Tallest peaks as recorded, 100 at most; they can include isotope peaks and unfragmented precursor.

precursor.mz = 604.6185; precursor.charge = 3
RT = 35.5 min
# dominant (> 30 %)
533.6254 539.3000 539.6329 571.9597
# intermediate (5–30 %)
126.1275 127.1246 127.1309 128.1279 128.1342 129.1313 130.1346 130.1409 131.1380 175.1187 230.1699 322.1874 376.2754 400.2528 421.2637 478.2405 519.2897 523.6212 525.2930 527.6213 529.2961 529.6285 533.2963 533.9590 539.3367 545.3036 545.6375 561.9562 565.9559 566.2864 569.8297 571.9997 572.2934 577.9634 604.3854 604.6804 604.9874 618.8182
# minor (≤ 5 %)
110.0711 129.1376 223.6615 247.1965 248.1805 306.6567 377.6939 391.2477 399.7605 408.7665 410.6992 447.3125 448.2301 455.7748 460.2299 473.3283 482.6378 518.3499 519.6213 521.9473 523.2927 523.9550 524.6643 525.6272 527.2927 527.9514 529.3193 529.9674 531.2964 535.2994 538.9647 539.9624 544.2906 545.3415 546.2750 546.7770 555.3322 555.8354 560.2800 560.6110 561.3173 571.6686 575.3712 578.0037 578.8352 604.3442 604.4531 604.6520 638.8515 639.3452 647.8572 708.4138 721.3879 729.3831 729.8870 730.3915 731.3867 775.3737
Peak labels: 571.9597 prec-98^3, 572.2934 prec-98^3+i, 230.1699 intact tag, 130.1346 tag reporter, 569.8297 b8-98^2, 127.1309 tag reporter, 129.1313 tag reporter, 126.1275 tag reporter, 421.2637 b5^2, 128.1342 tag reporter, 478.2405 y4-98, 175.1187 y1, 322.1874 y2, 130.1409 tag reporter, 127.1246 tag reporter, 131.1380 tag reporter, 128.1279 tag reporter, 618.8182 b8^2, 129.1376 tag reporter, 529.3193 b3, 455.7748 b6-98^2
ID: [+229.1629]-LGERRS[+79.9663]IDSS[+79.9663]FR - 70%; alternatively [+229.1629]-LGERRS[+79.9663]IDS[+79.9663]SFR - 30%
Localization is not certain.
Protein match: Heat shock 70 kDa protein 12B (Hspa12b, Q9CZJ2); Location: 271-282; Protein's organism: Mus musculus; Neutral mass: 1810.834 Da

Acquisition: Organism(s): Mus musculus. The sample: strain: C57BL/6J; material: quadriceps muscle; extract: TiO2 phosphopeptide enrichment (acetyl-lysine flow-through); sex: female; mixed groups: young, aged, aged + Corylin, pooled reference. The proteins had been digested by trypsin. MS instrument: Orbitrap Fusion Lumos.